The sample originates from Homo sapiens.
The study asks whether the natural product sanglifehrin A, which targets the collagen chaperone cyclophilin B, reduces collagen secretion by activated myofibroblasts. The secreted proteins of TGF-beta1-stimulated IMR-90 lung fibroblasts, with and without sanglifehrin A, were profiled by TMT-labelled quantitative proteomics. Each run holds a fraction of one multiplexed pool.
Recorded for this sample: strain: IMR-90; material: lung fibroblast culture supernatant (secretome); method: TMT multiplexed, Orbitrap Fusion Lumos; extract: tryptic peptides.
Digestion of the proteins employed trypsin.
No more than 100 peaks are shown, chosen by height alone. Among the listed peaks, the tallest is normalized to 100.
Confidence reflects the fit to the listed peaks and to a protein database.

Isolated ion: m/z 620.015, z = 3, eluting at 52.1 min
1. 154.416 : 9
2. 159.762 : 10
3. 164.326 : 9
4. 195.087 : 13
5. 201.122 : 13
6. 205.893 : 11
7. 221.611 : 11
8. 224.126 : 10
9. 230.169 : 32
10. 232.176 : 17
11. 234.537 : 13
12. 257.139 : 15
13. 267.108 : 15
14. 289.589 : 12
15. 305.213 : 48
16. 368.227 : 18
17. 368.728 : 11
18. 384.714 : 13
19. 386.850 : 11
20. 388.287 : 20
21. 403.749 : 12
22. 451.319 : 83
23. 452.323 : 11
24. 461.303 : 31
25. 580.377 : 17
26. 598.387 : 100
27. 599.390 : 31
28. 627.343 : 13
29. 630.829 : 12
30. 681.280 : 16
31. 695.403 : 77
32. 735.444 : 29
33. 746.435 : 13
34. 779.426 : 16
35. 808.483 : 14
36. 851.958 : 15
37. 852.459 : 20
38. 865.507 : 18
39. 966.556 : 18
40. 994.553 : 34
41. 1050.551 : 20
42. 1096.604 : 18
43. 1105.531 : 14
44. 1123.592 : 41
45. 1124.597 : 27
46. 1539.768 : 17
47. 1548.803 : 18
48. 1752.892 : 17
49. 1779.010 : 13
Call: FK[TMTpro]DLGEEHFK[TMTpro]
Estimated confidence: confident
Modifications: a TMTpro tag on K2 and a TMTpro tag on K10; Theoretical neutral mass: 1857.0282 Da; Intensity explained: 58%; Bond coverage: 8 of 9; Protein match: Albumin (ALB, P02769); Residues: 35-44
Fragment assignments: {"267.108": "int. EH", "305.213": "cleaved tag", "368.227": "y(3)^2+", "368.728": "y(3)^2+ M+1", "451.319": "y(1)", "452.323": "y(1) M+1", "580.377": "b(2)", "598.387": "y(2)", "599.390": "y(2) M+1", "630.829": "b(8)^2+", "695.403": "b(3)", "735.444": "y(3)", "808.483": "b(4)", "865.507": "b(5)", "966.556": "a(6)", "994.553": "b(6)", "1050.551": "y(6)", "1123.592": "b(7)", "1124.597": "b(7) M+1"}